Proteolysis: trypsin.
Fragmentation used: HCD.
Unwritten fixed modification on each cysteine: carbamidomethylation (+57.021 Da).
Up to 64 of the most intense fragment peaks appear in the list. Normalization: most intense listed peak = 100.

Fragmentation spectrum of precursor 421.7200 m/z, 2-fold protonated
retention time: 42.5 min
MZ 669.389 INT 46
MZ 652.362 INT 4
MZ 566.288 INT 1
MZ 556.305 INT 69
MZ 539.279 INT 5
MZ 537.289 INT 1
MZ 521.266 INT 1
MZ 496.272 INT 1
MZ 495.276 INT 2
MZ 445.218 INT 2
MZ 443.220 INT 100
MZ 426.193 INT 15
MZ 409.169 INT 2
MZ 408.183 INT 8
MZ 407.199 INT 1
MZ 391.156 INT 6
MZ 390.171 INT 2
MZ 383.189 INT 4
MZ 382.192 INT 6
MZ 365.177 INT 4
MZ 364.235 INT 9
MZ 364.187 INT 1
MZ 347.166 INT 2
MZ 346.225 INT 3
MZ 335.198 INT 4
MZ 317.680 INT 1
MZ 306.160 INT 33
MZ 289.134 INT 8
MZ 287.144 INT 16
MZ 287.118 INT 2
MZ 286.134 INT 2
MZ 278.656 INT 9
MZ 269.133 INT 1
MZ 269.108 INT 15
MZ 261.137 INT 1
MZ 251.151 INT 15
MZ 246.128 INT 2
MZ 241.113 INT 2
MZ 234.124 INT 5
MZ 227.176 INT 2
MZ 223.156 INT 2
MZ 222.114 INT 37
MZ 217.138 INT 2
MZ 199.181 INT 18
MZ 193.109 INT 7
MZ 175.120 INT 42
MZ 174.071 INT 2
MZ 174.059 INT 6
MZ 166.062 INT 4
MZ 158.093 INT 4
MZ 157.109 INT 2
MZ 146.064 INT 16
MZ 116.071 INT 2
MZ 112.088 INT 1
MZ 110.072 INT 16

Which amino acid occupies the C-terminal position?
Residue: arginine (R).

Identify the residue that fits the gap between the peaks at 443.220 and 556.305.
The gap amounts to 113.085; the matching residue is leucine or isoleucine (L/I) at residue mass 113.084.

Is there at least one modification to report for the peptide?
Yes, the peptide bears acetylation on the N-terminus.

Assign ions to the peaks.
175.120 y1 +R, 306.160 y2 +M, 443.220 y3 +H, 556.305 y4 +I, 278.656 y4++, 669.389 y5 +L, 335.198 y5++, 174.059 b1 +(+42.01)-M, 287.144 b2 +L, 537.289 b4 +IH, 157.109 y1-H2O, 158.093 y1-NH3, 289.134 y2-NH3, 426.193 y3-NH3, 539.279 y4-NH3, 652.362 y5-NH3, 269.133 b2-H2O, 146.064 a1, 199.181 internal LI-CO, 223.156 internal IH-CO, 227.176 internal LI, 241.113 internal HM-CO, 251.151 internal IH, 269.108 internal HM, 364.235 internal LIH, 382.192 internal IHM, 495.276 internal LIHM, 110.072 imm(H), 112.088 imm(R-NH3)

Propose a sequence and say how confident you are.
(+42.01)-MLIHMR (high, 90%)

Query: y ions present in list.
y1, y2, y3, y4 and y5.

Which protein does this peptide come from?
Nuclear valosin-containing protein-like (NVL, O15381), residues 280 to 285.